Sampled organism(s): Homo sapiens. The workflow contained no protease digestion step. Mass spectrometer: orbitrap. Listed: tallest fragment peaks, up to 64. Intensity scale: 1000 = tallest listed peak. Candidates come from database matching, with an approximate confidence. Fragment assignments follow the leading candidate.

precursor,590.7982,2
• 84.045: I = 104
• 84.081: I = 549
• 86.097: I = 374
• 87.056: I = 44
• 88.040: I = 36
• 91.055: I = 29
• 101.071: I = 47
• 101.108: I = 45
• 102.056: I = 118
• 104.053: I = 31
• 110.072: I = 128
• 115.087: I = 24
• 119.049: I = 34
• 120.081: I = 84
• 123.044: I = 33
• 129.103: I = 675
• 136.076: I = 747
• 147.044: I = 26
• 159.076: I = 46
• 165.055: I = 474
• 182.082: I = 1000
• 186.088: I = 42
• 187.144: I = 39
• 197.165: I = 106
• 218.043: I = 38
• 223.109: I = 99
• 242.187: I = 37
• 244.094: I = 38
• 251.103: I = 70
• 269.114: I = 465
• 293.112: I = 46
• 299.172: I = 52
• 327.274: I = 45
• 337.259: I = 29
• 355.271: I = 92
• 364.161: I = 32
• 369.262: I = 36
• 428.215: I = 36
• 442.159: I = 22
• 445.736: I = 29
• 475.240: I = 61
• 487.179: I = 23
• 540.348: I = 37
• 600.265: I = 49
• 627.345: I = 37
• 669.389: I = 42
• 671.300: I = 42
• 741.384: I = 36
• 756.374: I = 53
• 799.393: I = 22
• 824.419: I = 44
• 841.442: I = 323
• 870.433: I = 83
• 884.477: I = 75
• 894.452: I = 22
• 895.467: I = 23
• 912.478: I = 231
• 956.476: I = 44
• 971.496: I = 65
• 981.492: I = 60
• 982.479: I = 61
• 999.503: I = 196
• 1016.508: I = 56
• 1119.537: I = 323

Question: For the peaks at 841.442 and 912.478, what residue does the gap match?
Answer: Observed difference: 71.036. Matching residue: alanine (A). Residue mass: 71.037.

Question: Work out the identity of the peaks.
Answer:
182.082 y1 +Y
269.114 y2 +S
242.187 b2 +KI
355.271 b3 +L
540.348 b5 +GQ
669.389 b6 +E
841.442 b8 +GD
912.478 b9 +A
999.503 b10 +S
251.103 y2-H2O
337.259 b3-H2O
824.419 b8-NH3
894.452 b9-H2O
895.467 b9-NH3
981.492 b10-H2O
982.479 b10-NH3
101.108 a1
327.274 a3
159.076 internal AS
186.088 internal GQ
244.094 internal GDA
299.172 internal LGQ
428.215 internal LGQE
84.045 imm. E-H2O
84.081 imm. K-NH3
86.097 imm. L/I
88.040 imm. D
101.071 imm. Q
102.056 imm. E
136.076 imm. Y

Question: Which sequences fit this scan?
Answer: KILGQEGDASY
Confidence: 0.99

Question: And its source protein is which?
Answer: Interleukin enhancer-binding factor 2 (ILF2, Q12905), residues 328 to 338.